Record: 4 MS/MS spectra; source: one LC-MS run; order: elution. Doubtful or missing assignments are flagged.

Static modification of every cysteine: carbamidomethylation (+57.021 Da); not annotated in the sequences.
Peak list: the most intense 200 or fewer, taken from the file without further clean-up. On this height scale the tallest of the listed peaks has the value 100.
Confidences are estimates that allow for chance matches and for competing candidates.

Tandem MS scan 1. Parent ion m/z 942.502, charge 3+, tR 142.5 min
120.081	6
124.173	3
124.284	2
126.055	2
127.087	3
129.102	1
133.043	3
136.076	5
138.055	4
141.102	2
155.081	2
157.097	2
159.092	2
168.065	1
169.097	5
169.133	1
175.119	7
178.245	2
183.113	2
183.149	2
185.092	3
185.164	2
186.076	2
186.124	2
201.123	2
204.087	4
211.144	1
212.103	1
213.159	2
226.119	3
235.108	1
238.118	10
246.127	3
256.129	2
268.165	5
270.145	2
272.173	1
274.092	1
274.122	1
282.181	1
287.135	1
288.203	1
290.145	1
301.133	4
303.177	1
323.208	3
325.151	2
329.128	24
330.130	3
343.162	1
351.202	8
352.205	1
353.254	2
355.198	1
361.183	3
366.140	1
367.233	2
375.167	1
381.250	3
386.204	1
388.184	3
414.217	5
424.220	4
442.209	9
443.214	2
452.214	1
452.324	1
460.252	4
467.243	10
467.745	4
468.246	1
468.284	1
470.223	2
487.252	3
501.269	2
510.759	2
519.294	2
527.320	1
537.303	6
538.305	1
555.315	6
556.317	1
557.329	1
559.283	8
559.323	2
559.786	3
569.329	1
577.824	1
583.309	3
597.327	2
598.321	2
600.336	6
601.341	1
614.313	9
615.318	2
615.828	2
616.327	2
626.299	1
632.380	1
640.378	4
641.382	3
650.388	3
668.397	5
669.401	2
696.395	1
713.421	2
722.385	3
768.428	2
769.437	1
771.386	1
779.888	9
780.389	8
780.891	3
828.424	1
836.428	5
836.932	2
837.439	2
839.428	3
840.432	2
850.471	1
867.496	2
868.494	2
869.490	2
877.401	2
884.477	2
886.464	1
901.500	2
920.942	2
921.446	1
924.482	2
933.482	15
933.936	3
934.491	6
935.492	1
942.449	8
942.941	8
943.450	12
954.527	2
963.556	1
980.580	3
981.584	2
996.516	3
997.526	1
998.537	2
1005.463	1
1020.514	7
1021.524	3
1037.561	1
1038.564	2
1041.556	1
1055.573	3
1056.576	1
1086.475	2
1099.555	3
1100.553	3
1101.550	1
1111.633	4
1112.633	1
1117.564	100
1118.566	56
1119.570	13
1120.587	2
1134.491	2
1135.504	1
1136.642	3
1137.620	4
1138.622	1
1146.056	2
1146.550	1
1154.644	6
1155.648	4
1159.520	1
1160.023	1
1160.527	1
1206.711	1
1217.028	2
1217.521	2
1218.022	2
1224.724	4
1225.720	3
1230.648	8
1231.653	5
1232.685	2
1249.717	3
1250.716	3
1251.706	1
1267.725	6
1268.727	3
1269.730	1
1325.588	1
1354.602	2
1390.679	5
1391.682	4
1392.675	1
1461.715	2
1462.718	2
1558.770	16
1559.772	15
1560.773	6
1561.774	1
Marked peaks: nothing assigned
Best candidate: no confident match

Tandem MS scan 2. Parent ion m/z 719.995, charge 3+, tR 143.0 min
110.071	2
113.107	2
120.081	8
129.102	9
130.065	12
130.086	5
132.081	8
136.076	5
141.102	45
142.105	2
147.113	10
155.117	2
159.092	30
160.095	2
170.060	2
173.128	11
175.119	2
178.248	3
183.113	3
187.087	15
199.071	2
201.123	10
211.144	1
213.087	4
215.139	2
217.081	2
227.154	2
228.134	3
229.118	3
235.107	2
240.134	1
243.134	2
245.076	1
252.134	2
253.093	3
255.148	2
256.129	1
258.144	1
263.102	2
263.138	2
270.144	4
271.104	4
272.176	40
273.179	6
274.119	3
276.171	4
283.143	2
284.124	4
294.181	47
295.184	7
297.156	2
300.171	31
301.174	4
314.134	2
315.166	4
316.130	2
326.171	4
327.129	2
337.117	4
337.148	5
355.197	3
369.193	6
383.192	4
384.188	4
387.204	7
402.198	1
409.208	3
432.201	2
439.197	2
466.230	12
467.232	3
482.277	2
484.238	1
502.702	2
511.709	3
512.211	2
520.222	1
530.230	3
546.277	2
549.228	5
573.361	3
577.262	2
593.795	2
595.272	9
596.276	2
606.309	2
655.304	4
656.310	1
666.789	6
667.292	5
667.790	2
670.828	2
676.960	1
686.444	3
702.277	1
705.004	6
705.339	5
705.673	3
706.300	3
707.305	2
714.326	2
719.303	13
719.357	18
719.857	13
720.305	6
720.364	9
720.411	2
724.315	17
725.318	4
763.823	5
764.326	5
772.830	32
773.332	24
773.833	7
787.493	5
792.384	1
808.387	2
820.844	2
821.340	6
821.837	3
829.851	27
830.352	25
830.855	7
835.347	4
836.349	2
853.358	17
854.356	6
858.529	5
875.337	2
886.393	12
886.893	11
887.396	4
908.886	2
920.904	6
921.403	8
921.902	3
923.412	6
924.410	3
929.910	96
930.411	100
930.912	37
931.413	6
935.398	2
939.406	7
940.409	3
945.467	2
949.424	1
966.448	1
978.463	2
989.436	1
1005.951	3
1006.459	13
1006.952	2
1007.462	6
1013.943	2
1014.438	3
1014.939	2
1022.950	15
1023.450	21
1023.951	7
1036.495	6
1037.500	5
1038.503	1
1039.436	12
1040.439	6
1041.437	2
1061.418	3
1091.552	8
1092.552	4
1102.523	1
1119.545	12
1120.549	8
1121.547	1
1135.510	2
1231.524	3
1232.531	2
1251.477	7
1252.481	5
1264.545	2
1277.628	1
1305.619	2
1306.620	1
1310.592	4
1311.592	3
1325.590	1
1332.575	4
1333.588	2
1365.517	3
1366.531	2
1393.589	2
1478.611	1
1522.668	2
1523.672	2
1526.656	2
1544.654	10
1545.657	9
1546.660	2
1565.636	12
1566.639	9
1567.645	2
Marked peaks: nothing assigned
Best candidate: unknown

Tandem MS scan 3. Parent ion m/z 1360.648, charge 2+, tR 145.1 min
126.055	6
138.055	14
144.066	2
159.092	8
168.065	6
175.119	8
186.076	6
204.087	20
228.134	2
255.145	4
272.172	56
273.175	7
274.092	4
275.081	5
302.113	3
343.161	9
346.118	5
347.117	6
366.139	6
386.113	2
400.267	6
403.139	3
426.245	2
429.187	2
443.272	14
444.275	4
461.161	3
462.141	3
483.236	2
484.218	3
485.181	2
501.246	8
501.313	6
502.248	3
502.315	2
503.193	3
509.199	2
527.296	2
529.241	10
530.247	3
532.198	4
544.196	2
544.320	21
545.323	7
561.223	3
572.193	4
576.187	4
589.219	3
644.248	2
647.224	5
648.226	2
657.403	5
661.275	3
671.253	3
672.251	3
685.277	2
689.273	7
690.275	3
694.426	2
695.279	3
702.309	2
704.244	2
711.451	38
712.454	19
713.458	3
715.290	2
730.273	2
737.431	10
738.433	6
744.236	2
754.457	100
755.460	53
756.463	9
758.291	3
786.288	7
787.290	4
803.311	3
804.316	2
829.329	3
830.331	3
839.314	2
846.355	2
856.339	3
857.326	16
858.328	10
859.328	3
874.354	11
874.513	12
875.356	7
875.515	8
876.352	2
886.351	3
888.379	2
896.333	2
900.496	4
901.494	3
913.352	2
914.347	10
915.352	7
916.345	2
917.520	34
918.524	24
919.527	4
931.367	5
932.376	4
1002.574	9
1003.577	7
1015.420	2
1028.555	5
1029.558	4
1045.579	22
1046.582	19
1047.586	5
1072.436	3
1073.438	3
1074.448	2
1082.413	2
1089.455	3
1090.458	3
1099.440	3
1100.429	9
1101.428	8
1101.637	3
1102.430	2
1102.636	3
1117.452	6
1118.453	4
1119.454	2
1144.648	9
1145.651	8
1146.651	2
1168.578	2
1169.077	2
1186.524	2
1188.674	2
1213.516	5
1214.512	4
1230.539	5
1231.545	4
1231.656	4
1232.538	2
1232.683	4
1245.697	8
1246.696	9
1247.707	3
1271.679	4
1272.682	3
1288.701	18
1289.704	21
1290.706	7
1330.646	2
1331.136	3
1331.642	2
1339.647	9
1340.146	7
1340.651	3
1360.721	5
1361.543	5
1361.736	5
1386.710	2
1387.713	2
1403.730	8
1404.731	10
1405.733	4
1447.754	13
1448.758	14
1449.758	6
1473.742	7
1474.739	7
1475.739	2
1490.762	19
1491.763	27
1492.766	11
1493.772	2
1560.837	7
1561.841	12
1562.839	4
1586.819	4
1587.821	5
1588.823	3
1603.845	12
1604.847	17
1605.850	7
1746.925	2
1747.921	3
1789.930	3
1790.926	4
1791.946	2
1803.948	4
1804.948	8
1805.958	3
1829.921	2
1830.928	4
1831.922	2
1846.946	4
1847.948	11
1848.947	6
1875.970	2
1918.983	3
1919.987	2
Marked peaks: y1 = 175.119 | y2 = 272.172 | y3 = 443.272 | y4 = 544.320 | y5 = 657.403 | y6 = 754.457 | y7 = 917.520 | y8 = 1045.579 | y9 = 1144.648 | y11 = 1288.701 | y12 = 1403.730 | y13 = 1490.762 | y14 = 1603.845 | y15 = 1789.930 | y16 = 1846.946 | b3 = 228.134 | b4 = 343.161 | b5 = 529.241 | b6 = 689.273 | b7 = 803.311 | b8 = 874.354 | b9 = 931.367 | b10 = 1117.452 | b11 = 1230.539 | y2-NH3 = 255.145 | y3-NH3 = 426.245 | y4-NH3 = 527.296 | y6-NH3 = 737.431 | y7-NH3 = 900.496 | y8-NH3 = 1028.555 | y11-NH3 = 1271.679 | y12-NH3 = 1386.710 | y13-NH3 = 1473.742 | y14-NH3 = 1586.819 | y16-NH3 = 1829.921 | b7-NH3 = 786.288 | b8-H2O = 856.339 | b8-NH3 = 857.326 | b9-NH3 = 914.347 | b10-H2O = 1099.440 | b10-NH3 = 1100.429 | b11-NH3 = 1213.516 | a5 = 501.246 | a6 = 661.275 | a8 = 846.355 | a10 = 1089.455 | CN internal = 275.081 | DW internal = 302.113 | CNA internal = 346.118 | WC internal = 347.117 | CNAG internal = 403.139 | NAGW internal = 429.187 | WCN internal = 461.161 | DWC internal = 462.141 | WCNA internal = 532.198 | DWCN internal = 576.187 | imm. W = 159.092 | y2 isotope = 273.175 | y3 isotope = 444.275 | a5 isotope = 502.248 | b5 isotope = 530.247 | y4 isotope = 545.323 | b6 isotope = 690.275 | y6-NH3 isotope = 738.433 | y6 isotope = 755.460 | y6 2nd isotope = 756.463 | b7-NH3 isotope = 787.290 | b7 isotope = 804.316 | b8-NH3 isotope = 858.328 | b8-NH3 2nd isotope = 859.328 | b8 isotope = 875.356 | b8 2nd isotope = 876.352 | y7-NH3 isotope = 901.494 | b9-NH3 isotope = 915.352 | y7 isotope = 918.524 | y7 2nd isotope = 919.527 | b9 isotope = 932.376 | y8-NH3 isotope = 1029.558 | y8 isotope = 1046.582 | y8 2nd isotope = 1047.586 | a10 isotope = 1090.458 | b10-NH3 isotope = 1101.428 | b10-NH3 2nd isotope = 1102.430 | b10 isotope = 1118.453 | b10 2nd isotope = 1119.454 | y9 isotope = 1145.651 | y9 2nd isotope = 1146.651 | b11-NH3 isotope = 1214.512 | b11 isotope = 1231.545 | y11-NH3 isotope = 1272.682 | y11 isotope = 1289.704 | y11 2nd isotope = 1290.706 | y12-NH3 isotope = 1387.713 | y12 isotope = 1404.731 | y12 2nd isotope = 1405.733 | y13-NH3 isotope = 1474.739 | y13-NH3 2nd isotope = 1475.739 | y13 isotope = 1491.763 | y13 2nd isotope = 1492.766 | y13 3rd isotope = 1493.772 | y14-NH3 isotope = 1587.821 | y14-NH3 2nd isotope = 1588.823 | y14 isotope = 1604.847 | y14 2nd isotope = 1605.850 | y15 isotope = 1790.926 | y16-NH3 isotope = 1830.928 | y16-NH3 2nd isotope = 1831.922
Best candidate: GGLDWCNAGWLSDGSVQYPITK(carb)PR
Confidence in the match: high, 90%
Next best: nothing close

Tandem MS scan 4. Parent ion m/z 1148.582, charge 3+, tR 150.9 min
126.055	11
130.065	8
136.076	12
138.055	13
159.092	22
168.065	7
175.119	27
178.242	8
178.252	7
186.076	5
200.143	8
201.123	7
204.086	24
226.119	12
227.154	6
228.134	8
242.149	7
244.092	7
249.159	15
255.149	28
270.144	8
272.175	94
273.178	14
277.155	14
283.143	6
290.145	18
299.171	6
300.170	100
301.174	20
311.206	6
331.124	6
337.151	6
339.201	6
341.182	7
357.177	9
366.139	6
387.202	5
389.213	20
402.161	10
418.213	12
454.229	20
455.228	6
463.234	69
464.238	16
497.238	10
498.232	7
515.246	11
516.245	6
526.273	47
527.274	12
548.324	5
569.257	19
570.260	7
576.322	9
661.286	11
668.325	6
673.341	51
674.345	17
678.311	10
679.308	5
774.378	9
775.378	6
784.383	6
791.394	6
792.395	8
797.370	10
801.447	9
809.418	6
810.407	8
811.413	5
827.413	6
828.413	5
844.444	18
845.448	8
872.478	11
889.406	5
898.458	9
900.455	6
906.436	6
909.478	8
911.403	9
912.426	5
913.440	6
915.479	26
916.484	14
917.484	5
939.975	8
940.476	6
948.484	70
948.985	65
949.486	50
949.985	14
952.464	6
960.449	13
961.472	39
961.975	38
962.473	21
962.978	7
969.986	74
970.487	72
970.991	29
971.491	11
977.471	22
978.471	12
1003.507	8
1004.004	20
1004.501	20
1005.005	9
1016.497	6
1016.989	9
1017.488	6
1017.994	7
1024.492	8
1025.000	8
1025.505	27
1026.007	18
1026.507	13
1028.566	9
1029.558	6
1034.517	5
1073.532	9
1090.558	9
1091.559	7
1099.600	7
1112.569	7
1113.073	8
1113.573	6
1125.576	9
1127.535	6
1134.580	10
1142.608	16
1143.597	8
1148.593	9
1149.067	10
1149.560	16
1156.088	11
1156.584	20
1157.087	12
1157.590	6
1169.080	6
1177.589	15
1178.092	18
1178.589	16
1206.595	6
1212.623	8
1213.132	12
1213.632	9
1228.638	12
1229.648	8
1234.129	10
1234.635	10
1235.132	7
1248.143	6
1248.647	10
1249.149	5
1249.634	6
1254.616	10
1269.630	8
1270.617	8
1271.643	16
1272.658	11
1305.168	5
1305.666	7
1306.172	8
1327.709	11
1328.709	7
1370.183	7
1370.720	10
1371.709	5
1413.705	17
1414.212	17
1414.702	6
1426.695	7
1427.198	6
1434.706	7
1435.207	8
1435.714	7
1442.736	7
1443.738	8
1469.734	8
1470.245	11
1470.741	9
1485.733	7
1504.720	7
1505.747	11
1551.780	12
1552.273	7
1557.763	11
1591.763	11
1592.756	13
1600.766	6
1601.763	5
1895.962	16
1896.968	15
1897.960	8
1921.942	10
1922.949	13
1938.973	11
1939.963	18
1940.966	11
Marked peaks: y1 = 175.119 | y2 = 290.145 | y3 = 389.213 | y4 = 526.273 | y5 = 673.341 | y6 = 844.444 | y7 = 915.479 | y8 = 1028.566 | y9 = 1142.608 | y10 = 1271.643 | y11 = 1370.720 | y12 = 1485.733 | y13 = 1600.766 | y17 = 1938.973 | y17 2+ = 969.986 | y22 2+ = 1234.129 | y26 2+ = 1434.706 | b2 = 300.170 | b3 = 463.234 | b4 = 576.322 | b6 = 792.395 | b7 = 906.436 | b8 = 977.471 | b9 = 1090.558 | b10 = 1177.589 | b13 = 1505.747 | y6-NH3 = 827.413 | y7-NH3 = 898.458 | y9-NH3 = 1125.576 | y10-NH3 = 1254.616 | y17-NH3 = 1921.942 | y17-NH3 2+ = 961.472 | y18-NH3 2+ = 1025.505 | y21-NH3 2+ = 1169.080 | b6-H2O = 774.378 | b7-NH3 = 889.406 | b8-NH3 = 960.449 | b9-NH3 = 1073.532 | a2 = 272.175 | a4 = 548.324 | LS internal = 201.123 | QP internal = 226.119 | NL internal = 228.134 | LQ internal = 242.149 | EN internal = 244.092 | LY-CO internal = 249.159 | LY internal = 277.155 | NAL internal = 299.171 | SEN internal = 331.124 | LQP internal = 339.201 | ENL internal = 357.177 | SENA internal = 402.161 | PGALD internal = 454.229 | AK(carb)FH internal = 527.274 | PGALDD internal = 569.257 | imm. Y = 136.076 | imm. W = 159.092 | a2 isotope = 273.178 | b2 isotope = 301.174 | PGALD internal isotope = 455.228 | b3 isotope = 464.238 | PGALDD internal isotope = 570.260 | y5 isotope = 674.345 | b6-H2O isotope = 775.378 | y6-NH3 isotope = 828.413 | y6 isotope = 845.448 | y7 isotope = 916.484 | y7 2nd isotope = 917.484 | y17-NH3 2+ isotope = 961.975 | y17-NH3 2+ 2nd isotope = 962.473 | y17-NH3 2+ 3rd isotope = 962.978 | y17 2+ isotope = 970.487 | y17 2+ 2nd isotope = 970.991 | y17 2+ 3rd isotope = 971.491 | b8 isotope = 978.471 | y18-NH3 2+ isotope = 1026.007 | y18-NH3 2+ 2nd isotope = 1026.507 | b9 isotope = 1091.559 | b10 isotope = 1178.589 | y22 2+ isotope = 1234.635 | y22 2+ 2nd isotope = 1235.132 | y26 2+ isotope = 1435.207 | y26 2+ 2nd isotope = 1435.714 | y13 isotope = 1601.763 | y17-NH3 isotope = 1922.949 | y17 isotope = 1939.963 | y17 2nd isotope = 1940.966
Best candidate: WLYLSENALSSLQPGALDDVENLAK(carb)FHVDR
Confidence in the match: high, 90%
Next best: nothing close

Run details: The sample analysed here came from Homo sapiens. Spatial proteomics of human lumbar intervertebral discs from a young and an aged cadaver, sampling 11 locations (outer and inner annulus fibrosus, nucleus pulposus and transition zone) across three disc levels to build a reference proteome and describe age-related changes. The sample: material: intervertebral disc; extract: 4M guanidine hydrochloride extract, tryptic peptides; fraction: high pH reversed-phase fraction 2. Enzyme used for proteolysis: trypsin. These are HCD spectra acquired on Orbitrap Fusion Lumos.